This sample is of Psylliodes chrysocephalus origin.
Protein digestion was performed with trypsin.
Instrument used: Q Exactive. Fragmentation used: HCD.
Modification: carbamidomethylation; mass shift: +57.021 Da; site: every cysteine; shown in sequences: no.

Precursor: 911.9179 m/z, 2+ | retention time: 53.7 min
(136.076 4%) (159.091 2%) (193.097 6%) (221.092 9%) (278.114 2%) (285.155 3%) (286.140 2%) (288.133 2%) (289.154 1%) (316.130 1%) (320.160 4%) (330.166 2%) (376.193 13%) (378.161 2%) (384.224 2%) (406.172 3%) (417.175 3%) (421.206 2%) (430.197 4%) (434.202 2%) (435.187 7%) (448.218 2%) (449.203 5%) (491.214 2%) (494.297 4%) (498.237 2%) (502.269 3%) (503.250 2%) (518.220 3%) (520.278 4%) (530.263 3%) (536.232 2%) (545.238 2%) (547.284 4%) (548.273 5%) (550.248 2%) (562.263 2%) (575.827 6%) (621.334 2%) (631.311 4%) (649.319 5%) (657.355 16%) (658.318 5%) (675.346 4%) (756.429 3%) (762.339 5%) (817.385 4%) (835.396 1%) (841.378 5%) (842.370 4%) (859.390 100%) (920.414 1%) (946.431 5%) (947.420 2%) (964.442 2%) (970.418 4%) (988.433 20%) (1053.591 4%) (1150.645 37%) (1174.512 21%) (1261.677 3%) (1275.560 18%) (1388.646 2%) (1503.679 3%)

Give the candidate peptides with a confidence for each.
GYVDLTWEPPSSDGGSR (prob. 0.99)

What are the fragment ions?
y9 at 859.390, y11 at 1174.512, y10 at 988.433, y12 at 1275.560, y4 at 376.193, b2 at 221.092, b4 at 435.187, a2 at 193.097, y8 at 762.339, b5 at 548.273, b6 at 649.319, y9-H2O at 841.378, b8-H2O at 946.431, y9-NH3 at 842.370, b7-H2O at 817.385, Y immonium at 136.076, y9^2+ at 430.197, y10-H2O at 970.418, b6-H2O at 631.311, b3 at 320.160, a5 at 520.278, b4-H2O at 417.175, y14 at 1503.679, b5-H2O at 530.263, internal DLT at 330.166, internal TW at 288.133, y13 at 1388.646, W immonium at 159.091, b8 at 964.442, internal WE at 316.130, b7 at 835.396

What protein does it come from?
non-specific serine/threonine protein kinase (PSYICH_LOCUS4557, A0A9P0CR31), residues 7124 to 7140.

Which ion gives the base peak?
m/z 859.390 is due to y9, that is, the last 9 residues (PPSSDGGSR), charge 1+.

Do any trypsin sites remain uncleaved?
No missed sites.

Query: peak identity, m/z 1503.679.
The identity of the m/z 1503.679 peak is y14: the last 14 residues (DLTWEPPSSDGGSR), charge 1+.